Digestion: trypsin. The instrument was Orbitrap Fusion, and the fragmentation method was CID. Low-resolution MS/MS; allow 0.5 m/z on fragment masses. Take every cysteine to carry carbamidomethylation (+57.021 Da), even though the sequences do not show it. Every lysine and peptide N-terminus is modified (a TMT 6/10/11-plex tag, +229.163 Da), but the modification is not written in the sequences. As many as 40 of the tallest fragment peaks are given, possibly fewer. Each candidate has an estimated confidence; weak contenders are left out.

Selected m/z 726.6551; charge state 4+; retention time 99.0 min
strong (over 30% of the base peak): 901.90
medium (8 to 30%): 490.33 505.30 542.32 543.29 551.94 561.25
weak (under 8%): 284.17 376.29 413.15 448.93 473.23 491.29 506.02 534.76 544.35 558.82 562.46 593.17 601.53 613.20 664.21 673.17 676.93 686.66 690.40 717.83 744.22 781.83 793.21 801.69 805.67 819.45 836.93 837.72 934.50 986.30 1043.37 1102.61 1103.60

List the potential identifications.
VKPILPPPADDAEPADEEANK
How sure: 99%
Lower-ranked matches: -

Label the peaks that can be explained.
376.29 (y1), 490.33 (y2), 491.29 (y2 iso1), 505.30 (b5++), 551.94 (y8++), 561.25 (y3), 690.40 (y4), 744.22 (b10++), 801.69 (b11++), 819.45 (y5), 836.93 (b12++), 901.90 (b13++), 934.50 (y6), 1102.61 (y8), 1103.60 (y8 iso1)

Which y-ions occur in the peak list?
y1, y2, y3, y4, y5, y6 and y8.

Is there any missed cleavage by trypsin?
Zero.